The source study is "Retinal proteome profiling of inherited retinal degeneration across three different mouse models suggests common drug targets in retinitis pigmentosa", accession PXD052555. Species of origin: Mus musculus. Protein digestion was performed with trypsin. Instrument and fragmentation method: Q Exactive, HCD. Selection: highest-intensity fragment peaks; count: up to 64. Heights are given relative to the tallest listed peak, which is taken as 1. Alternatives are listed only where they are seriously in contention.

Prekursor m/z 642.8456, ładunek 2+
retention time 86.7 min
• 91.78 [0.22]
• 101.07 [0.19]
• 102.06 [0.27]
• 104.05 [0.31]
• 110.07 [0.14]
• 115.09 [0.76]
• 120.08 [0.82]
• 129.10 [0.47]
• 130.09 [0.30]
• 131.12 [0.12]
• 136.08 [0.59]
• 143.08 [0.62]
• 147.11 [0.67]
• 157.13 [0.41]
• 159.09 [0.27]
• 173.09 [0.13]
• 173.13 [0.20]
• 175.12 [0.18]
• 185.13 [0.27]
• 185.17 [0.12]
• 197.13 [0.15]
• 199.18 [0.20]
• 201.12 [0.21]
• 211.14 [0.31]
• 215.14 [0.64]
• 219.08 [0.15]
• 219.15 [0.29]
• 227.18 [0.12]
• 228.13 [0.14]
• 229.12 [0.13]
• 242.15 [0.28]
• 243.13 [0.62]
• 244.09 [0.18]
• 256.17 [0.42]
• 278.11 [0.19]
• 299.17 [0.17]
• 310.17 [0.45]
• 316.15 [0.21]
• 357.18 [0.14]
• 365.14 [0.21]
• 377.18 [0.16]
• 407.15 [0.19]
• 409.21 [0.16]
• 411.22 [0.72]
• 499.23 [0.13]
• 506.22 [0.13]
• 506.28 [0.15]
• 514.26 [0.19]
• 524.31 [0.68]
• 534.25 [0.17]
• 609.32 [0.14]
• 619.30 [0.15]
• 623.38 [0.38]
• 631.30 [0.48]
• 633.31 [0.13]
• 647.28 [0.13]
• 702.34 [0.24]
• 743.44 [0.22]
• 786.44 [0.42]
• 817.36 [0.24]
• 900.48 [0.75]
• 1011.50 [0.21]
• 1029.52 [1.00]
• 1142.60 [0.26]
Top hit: AAIENYVLTYK (confidence 0.99)
Modifications: none
Molecular formula: C60H93N13O18
Precursor mass error: +0.4 ppm
Explained intensity: 60%
Protein match: Tenascin-R (Tnr, Q8BYI9)
Residues: 1066-1076
Species: Mus musculus
Order not fixed by the main ion series: none
Interpreted peaks:
102.06  immonium E
115.09  a2
129.10  y1-H2O
130.09  y1-NH3
136.08  immonium Y
143.08  b2
147.11  y1
157.13  AI-CO internal
185.13  AI internal
197.13  LT-H2O internal
215.14  LT internal
243.13  IE internal
244.09  EN internal
256.17  b3
278.11  NY internal
310.17  y2
357.18  IEN internal
377.18  NYV internal
407.15  ENY internal
411.22  y3
524.31  y4
623.38  y5
786.44  y6
900.48  y7
1011.50  y8-H2O
1029.52  y8
1142.60  y9